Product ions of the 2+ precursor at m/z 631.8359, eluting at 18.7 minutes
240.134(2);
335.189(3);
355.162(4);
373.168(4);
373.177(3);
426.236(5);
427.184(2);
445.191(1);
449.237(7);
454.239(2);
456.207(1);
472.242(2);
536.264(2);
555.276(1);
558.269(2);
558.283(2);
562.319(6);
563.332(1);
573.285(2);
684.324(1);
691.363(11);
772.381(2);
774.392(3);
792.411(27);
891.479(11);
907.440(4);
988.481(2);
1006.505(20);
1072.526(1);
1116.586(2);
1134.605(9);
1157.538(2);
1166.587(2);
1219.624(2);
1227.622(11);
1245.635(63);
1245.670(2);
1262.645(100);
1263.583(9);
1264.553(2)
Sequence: EKNVTQ[+0.9840]INTSK
Estimated confidence: 0.95
Lower-ranked matches: none found
Chemical formula: C52H91N15O21
Calculated monoisotopic mass: 1261.6514 Da
Mass error: +4.6 ppm
Intensity explained: 21%
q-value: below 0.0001
Protein: T9SS C-terminal target domain-containing protein (D1632_10965, A0A3M7LF37)
Residues: 358-368
Observed mass: 1261.657 Da
Peak assignments: b2-H2O (240.134) | b3-NH3 (355.162) | y4 (449.237) | b5-NH3 (555.276) | y5 (562.319) | b6-NH3 (684.324) | y6 (691.363) | y7 (792.411) | y8 (891.479) | y10-NH3 (1116.586)

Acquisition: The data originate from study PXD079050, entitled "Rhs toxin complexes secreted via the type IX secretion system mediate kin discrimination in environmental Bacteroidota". Source species: Chryseobacterium nematophagum. Recorded for this sample: material: culture supernatant (secreted proteins); genotype: wild type; time: overnight culture; extract: TCA precipitation. Protease: trypsin. The spectra were recorded on timsTOF HT.